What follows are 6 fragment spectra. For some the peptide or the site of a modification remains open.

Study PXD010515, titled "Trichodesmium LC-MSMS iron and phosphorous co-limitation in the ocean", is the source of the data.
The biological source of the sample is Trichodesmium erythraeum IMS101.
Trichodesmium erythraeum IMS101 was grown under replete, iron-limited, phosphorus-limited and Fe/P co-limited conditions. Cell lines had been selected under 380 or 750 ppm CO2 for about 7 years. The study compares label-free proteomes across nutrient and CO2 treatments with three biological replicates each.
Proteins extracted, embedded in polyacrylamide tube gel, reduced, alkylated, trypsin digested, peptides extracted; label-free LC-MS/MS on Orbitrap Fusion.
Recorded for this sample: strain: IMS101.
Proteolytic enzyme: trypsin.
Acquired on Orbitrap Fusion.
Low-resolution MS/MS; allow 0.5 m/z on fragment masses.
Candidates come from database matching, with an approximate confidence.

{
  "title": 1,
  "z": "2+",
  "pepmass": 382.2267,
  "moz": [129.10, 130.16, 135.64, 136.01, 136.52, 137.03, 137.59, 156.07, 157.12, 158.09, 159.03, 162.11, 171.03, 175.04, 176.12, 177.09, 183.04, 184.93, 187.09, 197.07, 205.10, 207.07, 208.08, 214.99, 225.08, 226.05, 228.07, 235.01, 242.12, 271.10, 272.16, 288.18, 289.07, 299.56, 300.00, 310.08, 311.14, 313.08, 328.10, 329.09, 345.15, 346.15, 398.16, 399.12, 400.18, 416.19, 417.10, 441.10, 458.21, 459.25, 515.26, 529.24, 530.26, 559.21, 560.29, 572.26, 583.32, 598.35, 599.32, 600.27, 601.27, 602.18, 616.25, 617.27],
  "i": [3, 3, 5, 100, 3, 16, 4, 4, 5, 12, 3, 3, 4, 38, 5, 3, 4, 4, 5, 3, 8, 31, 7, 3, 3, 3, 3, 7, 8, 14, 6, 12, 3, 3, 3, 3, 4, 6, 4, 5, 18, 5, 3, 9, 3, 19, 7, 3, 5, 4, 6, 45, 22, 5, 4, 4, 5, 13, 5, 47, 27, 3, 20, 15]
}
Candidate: FGTIGIR (prob. 0.99)
Backbone bonds with an ion: 5 of 6
Fragment assignments: 175.04 is y(1), 288.18 is y(2), 345.15 is y(3), 559.21 is y(5), 616.25 is y(6), 205.10 is b(2), 158.09 is y(1)-17, 328.10 is y(3)-17, 598.35 is y(6)-18, 187.09 is b(2)-18, 271.10 is y(2)-17 or y(5)-18^2+

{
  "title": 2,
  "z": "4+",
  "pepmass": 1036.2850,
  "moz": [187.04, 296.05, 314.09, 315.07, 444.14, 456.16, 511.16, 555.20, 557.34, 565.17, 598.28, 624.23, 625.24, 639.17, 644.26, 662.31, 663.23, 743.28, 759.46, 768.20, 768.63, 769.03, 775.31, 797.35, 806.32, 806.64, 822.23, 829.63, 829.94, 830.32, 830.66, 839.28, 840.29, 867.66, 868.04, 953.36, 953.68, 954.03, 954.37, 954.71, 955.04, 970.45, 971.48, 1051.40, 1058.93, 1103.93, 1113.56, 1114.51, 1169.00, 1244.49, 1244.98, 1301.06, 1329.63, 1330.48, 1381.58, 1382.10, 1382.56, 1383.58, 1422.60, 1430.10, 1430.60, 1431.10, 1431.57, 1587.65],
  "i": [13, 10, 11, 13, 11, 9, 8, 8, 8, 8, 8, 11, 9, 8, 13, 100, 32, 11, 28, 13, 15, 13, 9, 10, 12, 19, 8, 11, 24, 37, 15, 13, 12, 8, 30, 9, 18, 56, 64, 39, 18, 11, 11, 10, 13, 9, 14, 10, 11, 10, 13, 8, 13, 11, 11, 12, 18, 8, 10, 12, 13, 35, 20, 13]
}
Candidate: TIGEQLTNIPSEPPSNQDVIRPWNNPMYAQGHLAILK (prob. 0.90)
Backbone bonds with an ion: 10 of 36
Fragment assignments: 444.14 is y(4), 557.34 is y(5), 1113.56 is y(10), 1244.49 is y(11), 1169.00 is y(20)^2+, 822.23 is y(21)^3+, 1382.10 is y(24)^2+, 1430.60 is y(25)^2+, 954.03 is y(25)^3+, 743.28 is b(7), 970.45 is b(9), 511.16 is b(5)-18, 187.04 is a(2) or y(3)^2+, 1114.51 is y(10) isotope

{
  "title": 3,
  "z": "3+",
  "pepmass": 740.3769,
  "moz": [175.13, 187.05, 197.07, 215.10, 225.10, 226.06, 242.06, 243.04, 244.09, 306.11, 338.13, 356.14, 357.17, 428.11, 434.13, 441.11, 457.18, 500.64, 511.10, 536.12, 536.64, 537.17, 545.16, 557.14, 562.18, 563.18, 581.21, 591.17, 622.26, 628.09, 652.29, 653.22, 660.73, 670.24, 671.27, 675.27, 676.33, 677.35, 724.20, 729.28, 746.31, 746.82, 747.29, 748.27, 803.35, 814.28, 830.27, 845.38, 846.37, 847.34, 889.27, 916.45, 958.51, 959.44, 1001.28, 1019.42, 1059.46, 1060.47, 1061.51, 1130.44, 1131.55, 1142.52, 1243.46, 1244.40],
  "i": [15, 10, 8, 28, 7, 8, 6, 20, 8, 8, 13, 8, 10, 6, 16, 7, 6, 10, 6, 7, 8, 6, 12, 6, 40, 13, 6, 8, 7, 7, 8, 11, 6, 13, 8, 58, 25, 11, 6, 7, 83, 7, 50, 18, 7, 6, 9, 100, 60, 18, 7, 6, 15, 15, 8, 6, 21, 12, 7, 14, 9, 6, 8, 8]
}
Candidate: EIIENAC(cam)STAATIVAIQQMR (prob. 0.99)
Backbone bonds with an ion: 14 of 19
Fragment assignments: 175.13 is y(1), 306.11 is y(2), 434.13 is y(3), 562.18 is y(4), 675.27 is y(5), 746.31 is y(6), 845.38 is y(7), 958.51 is y(8), 1059.46 is y(9), 1130.44 is y(10), 243.04 is b(2), 356.14 is b(3), 670.24 is b(6), 830.27 is b(7), 729.28 is y(6)-17, 225.10 is b(2)-18, 653.22 is b(6)-17, 1001.28 is b(9)-17, 536.12 is b(10)-18^2+, 1142.52 is b(11)-18, 1243.46 is b(12)-18, 622.26 is b(12)-18^2+, 215.10 is a(2), 457.18 is a(4), 338.13 is b(3)-18 or y(5)^2+, 545.16 is b(10)^2+ or y(4)-17, 563.18 is y(4) isotope, 676.33 is y(5) isotope, 846.37 is y(7) isotope, 1060.47 is y(9) isotope, 1131.55 is y(10) isotope, 1244.40 is b(12)-18 isotope

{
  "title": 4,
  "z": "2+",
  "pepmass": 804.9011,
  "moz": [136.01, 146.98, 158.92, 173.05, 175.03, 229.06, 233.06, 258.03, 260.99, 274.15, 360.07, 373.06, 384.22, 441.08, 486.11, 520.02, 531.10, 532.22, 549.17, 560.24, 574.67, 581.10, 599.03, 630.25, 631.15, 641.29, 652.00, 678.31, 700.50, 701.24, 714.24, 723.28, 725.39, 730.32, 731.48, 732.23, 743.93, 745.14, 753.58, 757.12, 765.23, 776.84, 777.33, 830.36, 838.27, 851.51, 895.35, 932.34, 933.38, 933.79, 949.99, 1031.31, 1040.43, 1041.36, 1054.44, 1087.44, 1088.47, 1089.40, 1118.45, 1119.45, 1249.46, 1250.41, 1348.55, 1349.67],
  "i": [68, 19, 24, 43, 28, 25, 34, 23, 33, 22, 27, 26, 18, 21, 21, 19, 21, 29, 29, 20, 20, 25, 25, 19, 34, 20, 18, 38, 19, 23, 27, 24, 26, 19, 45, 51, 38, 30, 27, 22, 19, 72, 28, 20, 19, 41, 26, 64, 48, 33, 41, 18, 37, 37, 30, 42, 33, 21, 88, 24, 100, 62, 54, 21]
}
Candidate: YPVMSVSIAEEEVR (prob. 0.99)
Backbone bonds with an ion: 10 of 13
Fragment assignments: 175.03 is y(1), 274.15 is y(2), 532.22 is y(4), 732.23 is y(6), 932.34 is y(8), 1031.31 is y(9), 1118.45 is y(10), 1249.46 is y(11), 1348.55 is y(12), 723.28 is y(13)^2+, 260.99 is b(2), 360.07 is b(3), 560.24 is b(5)-18, 233.06 is a(2), 714.24 is y(6)-18 or y(13)-18^2+, 933.38 is y(8) isotope, 1119.45 is y(10) isotope, 1250.41 is y(11) isotope, 1349.67 is y(12) isotope

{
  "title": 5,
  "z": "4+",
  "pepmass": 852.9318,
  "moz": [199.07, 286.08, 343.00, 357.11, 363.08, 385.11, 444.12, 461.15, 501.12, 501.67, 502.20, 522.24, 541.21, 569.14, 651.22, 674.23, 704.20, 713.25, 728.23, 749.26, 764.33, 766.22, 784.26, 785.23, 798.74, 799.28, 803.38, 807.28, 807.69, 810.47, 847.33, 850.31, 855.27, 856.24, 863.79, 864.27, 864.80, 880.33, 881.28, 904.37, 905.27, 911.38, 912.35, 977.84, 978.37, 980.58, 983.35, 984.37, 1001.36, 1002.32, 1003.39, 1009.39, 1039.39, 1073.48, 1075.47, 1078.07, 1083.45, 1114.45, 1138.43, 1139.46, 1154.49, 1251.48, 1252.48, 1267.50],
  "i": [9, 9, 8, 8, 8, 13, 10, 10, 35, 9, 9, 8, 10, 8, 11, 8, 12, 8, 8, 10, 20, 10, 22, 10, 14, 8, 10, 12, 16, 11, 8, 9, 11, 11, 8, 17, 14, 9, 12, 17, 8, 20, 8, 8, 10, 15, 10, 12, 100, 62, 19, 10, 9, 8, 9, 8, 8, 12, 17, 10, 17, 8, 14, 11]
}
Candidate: VSAPSHGIMEEIM(ox)SQLIDIGAVIPTENVQDAK (prob. 0.80); else VSAPSHGIM(ox)EEIMSQLIDIGAVIPTENVQDAK (prob. 0.10)
The doubt is over which residue is modified.
Fragment assignments under the best match: 461.15 is y(4), 674.23 is y(6), 803.38 is y(7), 904.37 is y(8), 1001.36 is y(9), 501.12 is y(9)^2+, 1114.45 is y(10), 749.26 is b(8), 880.33 is b(9), 1009.39 is b(10), 1138.43 is b(11), 1251.48 is b(12), 807.28 is b(15)^2+, 864.27 is b(16)^2+, 978.37 is b(18)^2+, 444.12 is y(4)-17, 983.35 is y(9)-18, 1267.50 is y(12)-17, 911.38 is b(17)-18^2+, 905.27 is y(8) isotope, 1002.32 is y(9) isotope, 1139.46 is b(11) isotope

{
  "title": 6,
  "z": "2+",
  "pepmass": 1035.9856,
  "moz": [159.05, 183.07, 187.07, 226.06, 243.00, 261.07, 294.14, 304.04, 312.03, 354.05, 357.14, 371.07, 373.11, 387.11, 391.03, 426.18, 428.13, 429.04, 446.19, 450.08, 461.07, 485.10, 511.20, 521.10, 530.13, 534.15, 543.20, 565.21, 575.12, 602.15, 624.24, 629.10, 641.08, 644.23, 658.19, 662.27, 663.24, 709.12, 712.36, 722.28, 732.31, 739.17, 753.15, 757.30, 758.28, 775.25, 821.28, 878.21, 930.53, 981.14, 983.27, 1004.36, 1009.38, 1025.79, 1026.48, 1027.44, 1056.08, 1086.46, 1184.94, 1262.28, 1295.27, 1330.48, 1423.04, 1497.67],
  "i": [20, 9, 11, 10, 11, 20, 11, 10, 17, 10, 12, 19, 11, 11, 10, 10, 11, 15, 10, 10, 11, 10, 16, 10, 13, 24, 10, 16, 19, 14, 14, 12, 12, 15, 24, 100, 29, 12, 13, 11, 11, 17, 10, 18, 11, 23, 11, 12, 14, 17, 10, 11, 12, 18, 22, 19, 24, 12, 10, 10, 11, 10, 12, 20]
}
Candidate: WSDGEPLTVDDVVFSYNK (prob. 0.90)
Backbone bonds with an ion: 7 of 17
Fragment assignments: 261.07 is y(2), 511.20 is y(4), 658.19 is y(5), 757.30 is y(6), 1086.46 is y(9), 446.19 is b(4), 575.12 is b(5), 243.00 is y(2)-18, 371.07 is b(3)-18, 428.13 is b(4)-18, 644.23 is a(6), 758.28 is y(6) isotope